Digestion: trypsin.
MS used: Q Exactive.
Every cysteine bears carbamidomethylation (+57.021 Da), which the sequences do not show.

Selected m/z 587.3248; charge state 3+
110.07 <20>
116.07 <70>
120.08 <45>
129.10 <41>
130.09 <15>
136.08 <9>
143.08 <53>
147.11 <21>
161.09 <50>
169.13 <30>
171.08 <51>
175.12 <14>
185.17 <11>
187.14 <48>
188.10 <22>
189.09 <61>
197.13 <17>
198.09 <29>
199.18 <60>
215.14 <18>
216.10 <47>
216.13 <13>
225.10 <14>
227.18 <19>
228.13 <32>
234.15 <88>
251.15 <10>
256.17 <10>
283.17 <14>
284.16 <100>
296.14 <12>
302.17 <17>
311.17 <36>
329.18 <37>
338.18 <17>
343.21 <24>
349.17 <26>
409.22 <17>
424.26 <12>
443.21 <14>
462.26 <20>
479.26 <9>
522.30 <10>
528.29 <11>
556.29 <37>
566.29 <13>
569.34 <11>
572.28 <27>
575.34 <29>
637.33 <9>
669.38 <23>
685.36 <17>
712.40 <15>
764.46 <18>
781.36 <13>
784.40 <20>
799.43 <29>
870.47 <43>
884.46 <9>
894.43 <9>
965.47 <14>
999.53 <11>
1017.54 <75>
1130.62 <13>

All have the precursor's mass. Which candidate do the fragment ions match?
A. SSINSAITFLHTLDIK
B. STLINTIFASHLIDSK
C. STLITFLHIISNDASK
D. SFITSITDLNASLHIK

Answer: B (STLINTIFASHLIDSK). Matching b and y ions: 1 for A, 12 for B, 4 for C and 1 for D.

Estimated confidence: secure
Annotation:
110.07	immonium H
120.08	immonium F
129.10	y1-H2O
130.09	y1-NH3
147.11	y1
161.09	a2
171.08	b2-H2O
187.14	int. TL-CO
188.10	int. NT-CO
189.09	b2
197.13	int. TL-H2O
198.09	int. NT-H2O
199.18	int. LI-CO
215.14	int. TL
216.10	int. NT
216.13	y2-H2O
225.10	int. SH
227.18	int. LI
228.13	int. IN
234.15	y2
251.15	int. HL
284.16	b3-H2O
296.14	int. ASH
302.17	b3
311.17	int. INT-H2O
329.18	int. INT
338.18	int. SHL
349.17	y3
409.22	int. ASHL
443.21	int. FASH
462.26	y4
479.26	int. HLID
575.34	y5
712.40	y6
799.43	y7
870.47	y8
999.53	y9-H2O
1017.54	y9
1130.62	y10